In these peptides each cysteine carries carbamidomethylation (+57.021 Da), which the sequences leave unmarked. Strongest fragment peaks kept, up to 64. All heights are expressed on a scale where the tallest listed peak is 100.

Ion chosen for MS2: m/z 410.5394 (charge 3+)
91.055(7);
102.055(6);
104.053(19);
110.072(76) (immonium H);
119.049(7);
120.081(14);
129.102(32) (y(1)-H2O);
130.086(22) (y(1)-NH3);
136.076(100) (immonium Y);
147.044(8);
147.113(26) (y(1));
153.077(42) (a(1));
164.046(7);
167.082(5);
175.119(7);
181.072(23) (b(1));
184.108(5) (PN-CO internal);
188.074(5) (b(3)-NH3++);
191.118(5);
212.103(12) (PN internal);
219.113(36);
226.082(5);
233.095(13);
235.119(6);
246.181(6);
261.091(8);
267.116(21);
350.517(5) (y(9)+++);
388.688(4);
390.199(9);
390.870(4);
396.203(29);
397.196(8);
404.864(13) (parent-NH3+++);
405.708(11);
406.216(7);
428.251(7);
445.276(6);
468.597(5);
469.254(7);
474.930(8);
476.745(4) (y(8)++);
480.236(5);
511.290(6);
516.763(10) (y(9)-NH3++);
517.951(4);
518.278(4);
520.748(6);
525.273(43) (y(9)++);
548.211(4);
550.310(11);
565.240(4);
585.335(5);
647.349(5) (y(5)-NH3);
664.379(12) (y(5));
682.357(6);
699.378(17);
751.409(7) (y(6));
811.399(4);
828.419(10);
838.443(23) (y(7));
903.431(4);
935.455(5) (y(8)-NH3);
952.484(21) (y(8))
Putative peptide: (carb)-HPNSSPRTYK, 99%
Elemental formula: C52H80N18O17 | Calculated mass: 1228.5949 Da | Error: +1.2 ppm | Explained intensity: 57% | Cleavages seen: 6 of 9 | Protein's organism: Homo sapiens | Order taken from the database: P6-Y9

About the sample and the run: Species sampled: Homo sapiens. Sample conditions: strain: U2OS; treatment: hydroxyurea; time: 24 h; extract: His10-SUMO-2 conjugate purification (denaturing). Proteolysis: trypsin. Fragmentation was carried out by HCD.